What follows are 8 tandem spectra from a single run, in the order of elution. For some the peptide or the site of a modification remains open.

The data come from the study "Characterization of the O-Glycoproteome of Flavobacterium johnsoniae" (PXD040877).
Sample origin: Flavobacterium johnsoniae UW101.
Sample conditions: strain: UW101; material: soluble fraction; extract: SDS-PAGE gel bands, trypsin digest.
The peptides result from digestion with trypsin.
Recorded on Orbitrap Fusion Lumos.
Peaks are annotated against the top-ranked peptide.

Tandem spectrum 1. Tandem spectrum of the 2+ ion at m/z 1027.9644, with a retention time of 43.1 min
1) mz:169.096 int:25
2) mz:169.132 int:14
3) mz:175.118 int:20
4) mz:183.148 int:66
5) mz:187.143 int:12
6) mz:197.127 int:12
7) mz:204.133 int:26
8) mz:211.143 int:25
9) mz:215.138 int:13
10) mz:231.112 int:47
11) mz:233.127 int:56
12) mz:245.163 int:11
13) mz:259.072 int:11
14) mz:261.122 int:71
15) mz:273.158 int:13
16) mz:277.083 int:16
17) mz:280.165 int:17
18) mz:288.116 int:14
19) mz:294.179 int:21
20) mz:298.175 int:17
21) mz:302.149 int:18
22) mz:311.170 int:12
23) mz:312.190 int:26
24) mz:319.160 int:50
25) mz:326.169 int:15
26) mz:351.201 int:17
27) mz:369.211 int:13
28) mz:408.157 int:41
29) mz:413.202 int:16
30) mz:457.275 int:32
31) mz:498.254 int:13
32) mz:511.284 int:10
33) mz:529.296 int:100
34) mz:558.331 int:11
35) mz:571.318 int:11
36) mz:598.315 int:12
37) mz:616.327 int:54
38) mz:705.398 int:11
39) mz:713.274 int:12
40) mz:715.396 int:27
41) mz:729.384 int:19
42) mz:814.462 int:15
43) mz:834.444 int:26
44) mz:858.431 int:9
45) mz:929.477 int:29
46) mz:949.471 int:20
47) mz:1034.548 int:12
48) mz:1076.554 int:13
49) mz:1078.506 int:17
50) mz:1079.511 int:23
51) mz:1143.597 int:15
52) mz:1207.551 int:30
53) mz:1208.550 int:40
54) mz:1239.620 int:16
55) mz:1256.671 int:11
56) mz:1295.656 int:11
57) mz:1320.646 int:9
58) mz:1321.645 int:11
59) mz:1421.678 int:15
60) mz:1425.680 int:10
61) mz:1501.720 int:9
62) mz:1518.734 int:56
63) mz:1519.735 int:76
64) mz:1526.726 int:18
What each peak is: 175.118 y1 +R; 558.331 y5; 705.398 y6 +F; 834.444 y7 +E; 949.471 y8 +D; 1078.506 y9 +E; 1207.551 y10 +E; 1320.646 y11 +I; 1421.678 y12 +T; 1518.734 y13 +P; 261.122 b2 +[+26.0157]-SF; 408.157 b3 +M[+15.9949]; 1501.720 y13-NH3; 233.127 a2; 294.179 PTI-H2O internal; 312.190 PTI internal; 1079.511 y9 isotope; 1208.550 y10 isotope; 1321.645 y11 isotope; 1519.735 y13 isotope
Top candidate: [+26.0157]-SFM[+15.9949]EPTIEEDEFGQVVR
Confidence in the match: 90%
Mass error: -7.8 ppm
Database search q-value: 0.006

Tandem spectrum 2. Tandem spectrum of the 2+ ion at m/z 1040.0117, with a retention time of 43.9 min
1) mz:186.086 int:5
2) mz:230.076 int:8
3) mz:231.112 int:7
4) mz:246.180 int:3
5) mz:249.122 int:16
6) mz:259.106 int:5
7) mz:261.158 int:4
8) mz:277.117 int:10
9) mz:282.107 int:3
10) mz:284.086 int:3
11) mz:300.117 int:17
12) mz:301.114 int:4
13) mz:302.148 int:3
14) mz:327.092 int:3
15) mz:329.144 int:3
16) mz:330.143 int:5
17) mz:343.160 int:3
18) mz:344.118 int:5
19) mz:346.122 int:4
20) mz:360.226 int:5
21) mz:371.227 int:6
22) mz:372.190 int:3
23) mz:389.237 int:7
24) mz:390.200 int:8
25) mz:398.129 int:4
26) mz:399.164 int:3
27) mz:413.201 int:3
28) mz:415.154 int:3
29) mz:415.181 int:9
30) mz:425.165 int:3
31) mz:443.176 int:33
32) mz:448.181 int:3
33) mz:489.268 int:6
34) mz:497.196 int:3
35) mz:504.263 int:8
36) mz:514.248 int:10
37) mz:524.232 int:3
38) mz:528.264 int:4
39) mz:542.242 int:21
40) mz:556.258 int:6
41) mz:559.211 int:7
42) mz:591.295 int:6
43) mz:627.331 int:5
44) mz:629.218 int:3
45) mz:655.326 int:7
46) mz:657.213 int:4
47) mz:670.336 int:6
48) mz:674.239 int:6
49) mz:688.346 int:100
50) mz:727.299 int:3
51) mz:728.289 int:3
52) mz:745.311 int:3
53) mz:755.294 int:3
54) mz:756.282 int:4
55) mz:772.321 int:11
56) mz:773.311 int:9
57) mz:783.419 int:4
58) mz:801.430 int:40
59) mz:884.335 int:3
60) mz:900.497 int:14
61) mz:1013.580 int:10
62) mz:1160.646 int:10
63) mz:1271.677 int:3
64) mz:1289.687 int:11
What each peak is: 246.180 y2 +VK; 389.237 y3 +E[+14.0157]; 504.263 y4 +D; 591.295 y5 +S; 688.346 y6 +P; 801.430 y7 +L; 900.497 y8 +V; 1013.580 y9 +L; 1160.646 y10 +F; 1289.687 y11 +E; 277.117 b2 +EF; 371.227 y3-H2O; 670.336 y6-H2O; 783.419 y7-H2O; 1271.677 y11-H2O; 259.106 b2-H2O; 330.143 b3-H2O; 559.211 b5-H2O; 674.239 b6-NH3; 772.321 b7-H2O; 773.311 b7-NH3; 249.122 a2; 186.086 AN internal; 230.076 ND internal; 261.158 FL internal; 282.107 PSD-H2O internal; 300.117 PSD internal; 301.114 AND internal; 329.144 DNV internal; 343.160 NVE internal; 344.118 NDN internal; 346.122 SDE[+14.0157] internal; 360.226 FLV internal; 372.190 EFL-H2O internal; 390.200 EFL internal; 413.201 LPSD internal; 415.154 ANDN internal; 443.176 PSDE[+14.0157] internal; 448.181 FAND internal; 489.268 VEFL internal; 542.242 PSDE[+14.0157]V internal
Top candidate: EFANDNVEFLVLPSDE[+14.0157]VK
Confidence in the match: 90%
Elemental formula: C94H143N21O32
Mass error: -5.7 ppm
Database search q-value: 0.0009

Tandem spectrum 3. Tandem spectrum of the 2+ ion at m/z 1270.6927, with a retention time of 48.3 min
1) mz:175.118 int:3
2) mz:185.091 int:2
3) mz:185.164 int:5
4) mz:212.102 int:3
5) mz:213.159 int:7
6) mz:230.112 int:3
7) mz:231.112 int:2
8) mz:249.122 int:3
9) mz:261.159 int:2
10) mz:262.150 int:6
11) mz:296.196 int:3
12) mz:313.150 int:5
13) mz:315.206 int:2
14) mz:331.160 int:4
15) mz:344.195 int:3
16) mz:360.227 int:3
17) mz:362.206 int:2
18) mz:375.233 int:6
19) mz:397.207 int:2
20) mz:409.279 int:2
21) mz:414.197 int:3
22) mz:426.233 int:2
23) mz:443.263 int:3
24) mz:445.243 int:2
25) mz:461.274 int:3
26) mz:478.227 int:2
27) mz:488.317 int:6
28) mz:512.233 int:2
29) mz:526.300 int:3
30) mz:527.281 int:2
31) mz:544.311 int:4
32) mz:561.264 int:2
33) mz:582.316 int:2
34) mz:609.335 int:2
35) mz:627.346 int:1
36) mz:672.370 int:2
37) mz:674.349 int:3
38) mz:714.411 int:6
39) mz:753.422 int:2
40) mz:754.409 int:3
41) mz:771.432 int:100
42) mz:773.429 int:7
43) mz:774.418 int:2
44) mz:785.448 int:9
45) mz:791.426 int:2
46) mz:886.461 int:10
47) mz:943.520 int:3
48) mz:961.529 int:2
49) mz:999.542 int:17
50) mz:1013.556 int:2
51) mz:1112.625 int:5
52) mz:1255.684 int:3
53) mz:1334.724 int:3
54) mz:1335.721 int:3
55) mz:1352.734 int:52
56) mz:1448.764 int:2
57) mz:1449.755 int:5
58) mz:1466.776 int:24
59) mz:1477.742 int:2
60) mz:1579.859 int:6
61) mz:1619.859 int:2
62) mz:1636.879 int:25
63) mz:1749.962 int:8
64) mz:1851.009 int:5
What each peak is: 175.118 y1 +R; 262.150 y2 +S; 375.233 y3 +I; 488.317 y4 +I; 714.411 y6 +PE; 771.432 y7 +G; 886.461 y8 +D; 999.542 y9 +L; 1112.625 y10 +I; 1255.684 y11 +E[+14.0157]; 1352.734 y12 +P; 1466.776 y13 +N; 1579.859 y14 +L; 1636.879 y15 +G; 1749.962 y16 +L; 1851.009 y17 +T; 213.159 b2 +VL; 360.227 b3 +F; 461.274 b4 +T; 791.426 b7 +TQT; 961.529 b9 +LG; 753.422 y7-H2O; 754.409 y7-NH3; 1334.724 y12-H2O; 1448.764 y13-H2O; 1449.755 y13-NH3; 1619.859 y15-NH3; 443.263 b4-H2O; 544.311 b5-H2O; 672.370 b6-H2O; 943.520 b9-H2O; 185.164 a2; 212.102 NP internal; 230.112 TQ internal; 231.112 FT-H2O internal; 249.122 FT internal; 261.159 LF internal; 313.150 TTQ-H2O internal; 331.160 TTQ internal; 344.195 LFT-H2O internal; 362.206 LFT internal; 397.207 GPEI internal; 478.227 FTTQ internal; 1335.721 y12-H2O isotope
Top candidate: VLFTTQTLGLNPE[+14.0157]ILDGPEIISR
Confidence in the match: 90%
Elemental formula: C115H190N28O36
Mass error: -7.4 ppm
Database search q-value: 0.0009

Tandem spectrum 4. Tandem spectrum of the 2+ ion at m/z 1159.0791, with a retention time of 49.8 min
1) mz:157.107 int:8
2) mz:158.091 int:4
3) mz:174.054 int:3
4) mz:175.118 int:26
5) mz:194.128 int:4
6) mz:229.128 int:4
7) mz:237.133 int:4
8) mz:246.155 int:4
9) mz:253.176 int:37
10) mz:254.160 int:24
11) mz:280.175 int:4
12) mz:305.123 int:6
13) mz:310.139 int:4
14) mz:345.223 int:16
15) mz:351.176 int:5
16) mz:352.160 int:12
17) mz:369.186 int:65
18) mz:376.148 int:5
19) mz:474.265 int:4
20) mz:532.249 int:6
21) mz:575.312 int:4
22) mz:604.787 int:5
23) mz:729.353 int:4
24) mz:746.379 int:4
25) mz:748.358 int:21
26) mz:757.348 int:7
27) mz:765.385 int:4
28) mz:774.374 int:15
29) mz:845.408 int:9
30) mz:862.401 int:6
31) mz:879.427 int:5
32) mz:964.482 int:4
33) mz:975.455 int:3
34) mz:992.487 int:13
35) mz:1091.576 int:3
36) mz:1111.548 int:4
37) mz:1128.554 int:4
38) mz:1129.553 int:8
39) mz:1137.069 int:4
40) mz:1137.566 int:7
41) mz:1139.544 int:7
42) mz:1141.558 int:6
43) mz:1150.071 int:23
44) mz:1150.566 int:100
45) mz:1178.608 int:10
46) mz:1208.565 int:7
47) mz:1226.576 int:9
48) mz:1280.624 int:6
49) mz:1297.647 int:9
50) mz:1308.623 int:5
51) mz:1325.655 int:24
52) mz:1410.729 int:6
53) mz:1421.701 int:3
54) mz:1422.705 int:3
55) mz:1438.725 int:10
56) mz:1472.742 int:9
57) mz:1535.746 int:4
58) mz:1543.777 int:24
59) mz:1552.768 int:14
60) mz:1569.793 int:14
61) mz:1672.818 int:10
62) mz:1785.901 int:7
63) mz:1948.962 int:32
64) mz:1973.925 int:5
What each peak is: 175.118 y1 +R; 246.155 y2 +A; 345.223 y3 +V; 474.265 y4 +E; 575.312 y5 +T; 765.385 y6 +W[+3.9949]; 879.427 y7 +N; 1091.576 y9 +VI; 1178.608 y10 +S; 1472.742 y12 +FF; 1543.777 y13 +A; 1672.818 y14 +E; 1785.901 y15 +I; 1948.962 y16 +Y; 254.160 b2 +RP; 369.186 b3 +D; 532.249 b4 +Y; 774.374 b6 +IE; 845.408 b7 +A; 1139.544 b9 +FF; 1226.576 b10 +S; 1325.655 b11 +V; 1438.725 b12 +I; 1552.768 b13 +N; 157.107 y1-H2O; 158.091 y1-NH3; 229.128 y2-NH3; 748.358 y6-NH3; 862.401 y7-NH3; 237.133 b2-NH3; 351.176 b3-H2O; 352.160 b3-NH3; 757.348 b6-NH3; 975.455 b8-NH3; 1208.565 b10-H2O; 604.787 b10-H2O²⁺; 1308.623 b11-NH3; 1421.701 b12-NH3; 1535.746 b13-NH3; 746.379 a6; 1111.548 a9; 1297.647 a11; 1410.729 a12; 1150.071 precursor-H2O²⁺; 1150.566 precursor-NH3²⁺; 305.123 NW[+3.9949] internal; 376.148 PDY internal; 1422.705 b12-NH3 isotope
Top candidate: RPDYIEAFFSVINW[+3.9949]TEVAR
Confidence in the match: 90%
Elemental formula: C107H157N27O31
Mass error: -4.4 ppm
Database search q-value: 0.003

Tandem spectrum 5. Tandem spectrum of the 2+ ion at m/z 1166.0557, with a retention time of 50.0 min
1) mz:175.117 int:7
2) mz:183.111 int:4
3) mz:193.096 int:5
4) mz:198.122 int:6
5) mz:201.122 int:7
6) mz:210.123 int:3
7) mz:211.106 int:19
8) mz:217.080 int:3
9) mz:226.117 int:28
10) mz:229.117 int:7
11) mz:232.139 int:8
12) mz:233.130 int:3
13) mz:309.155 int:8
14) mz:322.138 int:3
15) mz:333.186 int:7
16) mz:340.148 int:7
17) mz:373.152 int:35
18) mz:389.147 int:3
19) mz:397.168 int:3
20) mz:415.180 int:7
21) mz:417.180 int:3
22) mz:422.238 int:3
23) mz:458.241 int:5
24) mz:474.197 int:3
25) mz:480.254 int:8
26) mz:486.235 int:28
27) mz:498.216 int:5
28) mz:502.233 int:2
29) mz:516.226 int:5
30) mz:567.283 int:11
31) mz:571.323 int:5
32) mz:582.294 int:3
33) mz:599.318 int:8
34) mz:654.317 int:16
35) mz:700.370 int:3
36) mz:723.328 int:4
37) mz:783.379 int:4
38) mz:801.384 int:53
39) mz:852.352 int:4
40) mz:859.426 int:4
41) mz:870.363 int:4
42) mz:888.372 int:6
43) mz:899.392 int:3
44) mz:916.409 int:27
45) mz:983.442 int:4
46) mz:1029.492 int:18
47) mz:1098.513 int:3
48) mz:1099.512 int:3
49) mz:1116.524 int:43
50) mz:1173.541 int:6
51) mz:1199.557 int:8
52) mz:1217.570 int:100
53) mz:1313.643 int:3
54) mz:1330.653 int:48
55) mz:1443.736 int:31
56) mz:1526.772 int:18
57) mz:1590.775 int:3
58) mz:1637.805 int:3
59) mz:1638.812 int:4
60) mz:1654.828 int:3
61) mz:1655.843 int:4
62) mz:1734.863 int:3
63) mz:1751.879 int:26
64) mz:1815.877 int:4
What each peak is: 175.117 y1 +R; 232.139 y2 +G; 333.186 y3 +T; 480.254 y4 +F; 567.283 y5 +S; 654.317 y6 +S; 801.384 y7 +F; 916.409 y8 +D; 1029.492 y9 +L; 1116.524 y10 +S; 1217.570 y11 +T; 1330.653 y12 +I; 1443.736 y13 +L; 1590.775 y14 +M[+15.9949]; 1815.877 y16 +PQ; 229.117 b2 +[+42.0106]-VS; 415.180 b4 +EG; 516.226 b5 +T; 888.372 b8 +PQM[+15.9949]; 783.379 y7-H2O; 1098.513 y10-H2O; 1199.557 y11-H2O; 1526.772 y14-CH4SO; 1654.828 y15-CH4SO; 1751.879 y16-CH4SO; 211.106 b2-H2O; 340.148 b3-H2O; 397.168 b4-H2O; 498.216 b5-H2O; 723.328 b7-H2O; 870.363 b8-H2O; 983.442 b9-H2O; 201.122 a2; 198.122 PQ-CO internal; 217.080 SE internal; 226.117 PQ internal; 322.138 FSS internal; 373.152 PQM[+15.9949] internal; 474.197 TPQM[+15.9949] internal; 486.235 PQM[+15.9949]L internal; 599.318 PQM[+15.9949]LI internal; 700.370 PQM[+15.9949]LIT internal; 1099.512 y10-H2O isotope; 1655.843 y15-CH4SO isotope
Top candidate: [+42.0106]-VSEGTPQM[+15.9949]LITSLDFSSFTGR
Confidence in the match: 75%

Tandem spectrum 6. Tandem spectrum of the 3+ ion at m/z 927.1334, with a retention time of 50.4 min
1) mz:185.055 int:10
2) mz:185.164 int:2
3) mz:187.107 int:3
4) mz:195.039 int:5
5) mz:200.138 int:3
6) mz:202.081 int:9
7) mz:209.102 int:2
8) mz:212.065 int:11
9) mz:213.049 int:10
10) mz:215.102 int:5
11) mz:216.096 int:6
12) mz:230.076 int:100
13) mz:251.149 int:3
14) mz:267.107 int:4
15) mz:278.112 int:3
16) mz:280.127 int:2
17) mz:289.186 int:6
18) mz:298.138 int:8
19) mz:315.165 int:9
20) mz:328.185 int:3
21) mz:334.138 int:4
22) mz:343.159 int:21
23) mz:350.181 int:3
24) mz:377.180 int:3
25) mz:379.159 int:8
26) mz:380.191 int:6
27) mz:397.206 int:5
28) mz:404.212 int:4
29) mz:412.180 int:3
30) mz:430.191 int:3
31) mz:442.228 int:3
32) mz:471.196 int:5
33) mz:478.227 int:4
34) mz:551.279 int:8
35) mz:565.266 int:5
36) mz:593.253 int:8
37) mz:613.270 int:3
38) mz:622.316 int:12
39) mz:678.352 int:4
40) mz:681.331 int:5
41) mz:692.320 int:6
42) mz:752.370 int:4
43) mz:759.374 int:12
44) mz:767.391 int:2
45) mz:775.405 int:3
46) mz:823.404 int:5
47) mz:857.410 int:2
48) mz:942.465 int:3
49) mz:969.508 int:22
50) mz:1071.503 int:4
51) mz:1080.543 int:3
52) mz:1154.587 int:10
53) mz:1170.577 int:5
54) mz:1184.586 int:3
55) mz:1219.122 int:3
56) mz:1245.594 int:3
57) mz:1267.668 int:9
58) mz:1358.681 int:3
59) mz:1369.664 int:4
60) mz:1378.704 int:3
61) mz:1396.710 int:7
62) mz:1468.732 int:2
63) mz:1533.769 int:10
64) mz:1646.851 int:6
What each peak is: 289.186 y3 +AAK; 404.212 y4 +D; 551.279 y5 +F; 622.316 y6 +A; 759.374 y7 +H; 380.191 y7²⁺; 969.508 y9 +PL; 1154.587 y11 +GQ; 1267.668 y12 +L; 1396.710 y13 +E; 1533.769 y14 +H; 767.391 y14²⁺; 1646.851 y15 +L; 1219.122 y22²⁺; 230.076 b2 +NN[+0.9840]; 343.159 b3 +I; 442.228 b4 +V; 200.138 y2-H2O; 1080.543 y10-NH3; 1378.704 y13-H2O; 212.065 b2-H2O; 213.049 b2-NH3; 202.081 a2; 315.165 a3; 187.107 VD-CO internal; 209.102 HA internal; 215.102 VD internal; 216.096 TN internal; 251.149 LH internal; 267.107 HE internal; 278.112 NY internal; 328.185 N[+0.9840]IV internal; 334.138 AFD internal; 377.180 NYV internal; 379.159 TNY internal; 430.191 DVTN internal; 471.196 HAFD internal; 478.227 VTNY internal; 681.331 PLHAFD internal
Top candidate: NN[+0.9840]IVDVTNYVLHELGQPLHAFDAAK
Confidence in the match: 60%
Other contenders: N[+0.9840]NIVDVTNYVLHELGQPLHAFDAAK (35%)
These differ only in where the modification sits.

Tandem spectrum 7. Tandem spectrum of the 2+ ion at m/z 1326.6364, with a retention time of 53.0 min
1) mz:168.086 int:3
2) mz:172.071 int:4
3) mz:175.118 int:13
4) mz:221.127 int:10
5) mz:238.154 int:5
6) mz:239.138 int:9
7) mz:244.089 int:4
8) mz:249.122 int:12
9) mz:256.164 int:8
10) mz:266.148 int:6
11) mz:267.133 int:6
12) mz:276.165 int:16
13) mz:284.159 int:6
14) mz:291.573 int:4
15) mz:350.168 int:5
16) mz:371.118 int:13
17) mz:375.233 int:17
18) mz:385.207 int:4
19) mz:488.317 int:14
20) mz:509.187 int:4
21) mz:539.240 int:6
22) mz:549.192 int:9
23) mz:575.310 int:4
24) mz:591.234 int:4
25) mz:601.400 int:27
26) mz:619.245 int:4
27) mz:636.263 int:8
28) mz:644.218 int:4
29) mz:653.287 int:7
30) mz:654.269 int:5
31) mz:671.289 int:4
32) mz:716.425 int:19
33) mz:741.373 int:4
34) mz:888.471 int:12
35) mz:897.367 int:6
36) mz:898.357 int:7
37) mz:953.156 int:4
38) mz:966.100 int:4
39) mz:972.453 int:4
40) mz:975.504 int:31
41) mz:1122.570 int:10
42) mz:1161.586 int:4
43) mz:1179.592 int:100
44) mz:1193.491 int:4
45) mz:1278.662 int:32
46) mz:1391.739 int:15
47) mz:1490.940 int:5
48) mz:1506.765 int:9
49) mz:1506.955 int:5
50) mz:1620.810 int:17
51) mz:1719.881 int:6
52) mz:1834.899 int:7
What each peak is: 175.118 y1 +R; 276.165 y2 +T; 375.233 y3 +V; 488.317 y4 +I; 601.400 y5 +I; 716.425 y6 +D; 888.471 y8 +GD; 975.504 y9 +S; 1122.570 y10 +F; 1179.592 y11 +G; 1278.662 y12 +V; 1391.739 y13 +L; 1506.765 y14 +D; 1620.810 y15 +N; 1719.881 y16 +V; 1834.899 y17 +D; 284.159 b2 +[+42.0106]-QL; 385.207 b3 +T; 671.289 b6 +NGD; 1161.586 y11-H2O; 266.148 b2-H2O; 267.133 b2-NH3; 539.240 b5-NH3; 653.287 b6-H2O; 654.269 b6-NH3; 256.164 a2; 172.071 NG internal
Top candidate: [+42.0106]-QLTNGDFDVNDLVGFSGDDIIVTR
Confidence in the match: 55%

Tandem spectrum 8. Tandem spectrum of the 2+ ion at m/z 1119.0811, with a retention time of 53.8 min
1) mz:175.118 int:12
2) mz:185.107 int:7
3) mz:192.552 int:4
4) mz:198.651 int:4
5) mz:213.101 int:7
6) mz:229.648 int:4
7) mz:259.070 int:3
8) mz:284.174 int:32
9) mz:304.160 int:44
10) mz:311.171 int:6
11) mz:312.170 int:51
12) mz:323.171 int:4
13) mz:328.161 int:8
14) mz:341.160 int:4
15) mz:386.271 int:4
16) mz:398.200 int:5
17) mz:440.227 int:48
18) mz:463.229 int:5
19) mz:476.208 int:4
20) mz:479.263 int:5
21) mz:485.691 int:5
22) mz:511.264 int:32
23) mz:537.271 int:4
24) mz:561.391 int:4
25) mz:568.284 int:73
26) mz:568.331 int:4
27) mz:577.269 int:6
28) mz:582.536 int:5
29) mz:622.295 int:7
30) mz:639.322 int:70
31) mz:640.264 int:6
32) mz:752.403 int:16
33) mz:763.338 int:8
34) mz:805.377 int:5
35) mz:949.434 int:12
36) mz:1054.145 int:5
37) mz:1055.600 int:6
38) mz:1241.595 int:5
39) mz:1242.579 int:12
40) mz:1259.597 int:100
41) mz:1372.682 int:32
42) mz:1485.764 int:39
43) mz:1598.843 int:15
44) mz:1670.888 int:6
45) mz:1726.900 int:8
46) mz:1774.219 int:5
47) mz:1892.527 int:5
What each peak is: 175.118 y1 +R; 304.160 y2 +E; 476.208 y4 +GD; 763.338 y7 +GVM; 949.434 y9 +SV; 1259.597 y12 +PVN; 1372.682 y13 +L; 1485.764 y14 +L; 1598.843 y15 +I; 1726.900 y17 +GA; 312.170 b2 +[+26.0157]-VW; 440.227 b3 +Q; 511.264 b4 +A; 568.284 b5 +G; 639.322 b6 +A; 752.403 b7 +I; 1241.595 y12-H2O; 1242.579 y12-NH3; 622.295 b6-NH3; 284.174 a2; 311.171 PVN internal; 328.161 QAGA internal; 398.200 PVNS internal
Top candidate: [+26.0157]-VWQAGAILLPVNSVGVMGDER
Confidence in the match: 90%
Mass error: -8.8 ppm
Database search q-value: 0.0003